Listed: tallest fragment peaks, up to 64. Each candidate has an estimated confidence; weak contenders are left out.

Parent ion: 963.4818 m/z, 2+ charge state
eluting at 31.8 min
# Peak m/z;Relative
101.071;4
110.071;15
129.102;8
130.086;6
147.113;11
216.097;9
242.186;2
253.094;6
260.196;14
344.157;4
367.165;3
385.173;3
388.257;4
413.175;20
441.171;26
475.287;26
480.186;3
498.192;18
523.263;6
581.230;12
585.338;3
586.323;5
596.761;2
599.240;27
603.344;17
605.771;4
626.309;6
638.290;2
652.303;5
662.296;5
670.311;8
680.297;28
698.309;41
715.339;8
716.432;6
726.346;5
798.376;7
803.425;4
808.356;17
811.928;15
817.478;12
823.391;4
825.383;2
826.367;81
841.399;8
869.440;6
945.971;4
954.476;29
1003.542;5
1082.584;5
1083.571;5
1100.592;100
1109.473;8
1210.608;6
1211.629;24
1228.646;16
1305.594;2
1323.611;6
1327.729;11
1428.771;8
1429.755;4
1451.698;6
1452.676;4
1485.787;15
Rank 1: TSDHGTVQPGETIQSQIK [99%]
Formula: C80H132N24O31
Precursor mass error: +0.0 ppm
Matched intensity: 91%
Cleavages seen: 15 of 17
Protein match: Protein-glutamine gamma-glutamyltransferase 4 (TGM4, P49221)
Order taken from the database: T1-S2, G10-E11
Fragment ions:
| m/z | ion |
|---|---|
| 101.071 | imm. Q |
| 110.071 | imm. H |
| 129.102 | y1-H2O+ |
| 130.086 | y1-NH3+ |
| 147.113 | y1+ |
| 216.097 | int(QS) |
| 242.186 | y2-H2O+ |
| 253.094 | int(DH) |
| 260.196 | y2+ |
| 344.157 | int(QSQ) |
| 385.173 | int(PGET) |
| 388.257 | y3+ |
| 413.175 | a4+ |
| 441.171 | b4+ |
| 475.287 | y4+ |
| 480.186 | b5-H2O+ |
| 498.192 | b5+ |
| 581.230 | b6-H2O+ |
| 585.338 | y5-H2O+ |
| 586.323 | y5-NH3+ |
| 596.761 | b12-H2O++ |
| 599.240 | b6+ |
| 603.344 | y5+ |
| 605.771 | b12++ |
| 626.309 | int(PGETIQ) |
| 670.311 | a7+ |
| 680.297 | b7-H2O+ |
| 698.309 | b7+ |
| 716.432 | y6+ |
| 726.346 | b14++ |
| 798.376 | a8+ |
| 808.356 | b8-H2O+ |
| 811.928 | y15++ |
| 817.478 | y7+ |
| 825.383 | b16-NH3++ |
| 826.367 | b8+ |
| 869.440 | y16++ |
| 954.476 | precursor-H2O++ |
| 1003.542 | y9+ |
| 1082.584 | y10-H2O+ |
| 1083.571 | y10-NH3+ |
| 1100.592 | y10+ |
| 1109.473 | b11+ |
| 1211.629 | y11-NH3+ |
| 1228.646 | y11+ |
| 1305.594 | b13-H2O+ |
| 1323.611 | b13+ |
| 1327.729 | y12+ |
| 1428.771 | y13+ |
| 1485.787 | y14+ |

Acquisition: The sample comes from Homo sapiens. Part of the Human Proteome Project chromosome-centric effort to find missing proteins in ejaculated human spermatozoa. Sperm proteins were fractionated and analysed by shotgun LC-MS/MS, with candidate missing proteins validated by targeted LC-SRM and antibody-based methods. Recorded for this sample: material: ejaculated spermatozoa. The technique used to fragment the peptides was HCD.